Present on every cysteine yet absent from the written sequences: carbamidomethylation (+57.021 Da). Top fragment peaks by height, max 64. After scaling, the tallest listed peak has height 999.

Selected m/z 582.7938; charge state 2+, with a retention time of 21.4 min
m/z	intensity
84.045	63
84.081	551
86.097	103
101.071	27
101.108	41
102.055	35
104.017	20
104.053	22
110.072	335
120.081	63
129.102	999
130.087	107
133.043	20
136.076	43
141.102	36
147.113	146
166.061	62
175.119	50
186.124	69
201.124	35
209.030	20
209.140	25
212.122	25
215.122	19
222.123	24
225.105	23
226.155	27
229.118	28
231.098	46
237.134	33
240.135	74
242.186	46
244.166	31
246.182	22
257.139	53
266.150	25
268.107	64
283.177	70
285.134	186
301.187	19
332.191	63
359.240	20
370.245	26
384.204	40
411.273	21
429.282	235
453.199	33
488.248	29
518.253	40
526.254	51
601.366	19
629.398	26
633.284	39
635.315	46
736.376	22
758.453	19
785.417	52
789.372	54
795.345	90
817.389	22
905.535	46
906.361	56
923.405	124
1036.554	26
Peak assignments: y2 +PD at 231.098; y4 +TR at 488.248; y5 +F at 635.315; y6 +C at 795.345; y7 +Q at 923.405; y8^2+ +K at 526.254; b2 +LK at 242.186; b3 +Q at 370.245; y7-H2O^2+ at 453.199; Q-NH3 immonium at 84.045; K-NH3 immonium at 84.081; L/I immonium at 86.097; Q immonium at 101.071; K immonium at 101.108; F immonium at 120.081; C(cam) immonium at 133.043
Proposed peptide: LKQCFTRPD, probability 90%
Modified residues: only the fixed ones
Molecular formula: C50H81N15O15S
Calculated monoisotopic mass: 1163.5757 Da
Mass error: -2.3 ppm
Intensity explained: 28%
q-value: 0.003
Neutral mass: 1163.573 Da
Residues the ladder does not order: T6-R7, P8-D9

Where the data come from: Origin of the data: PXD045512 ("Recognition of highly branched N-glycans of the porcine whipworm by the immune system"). Taxon: Trichuris suis. Digest: trypsin. Analysis was carried out on Q Exactive.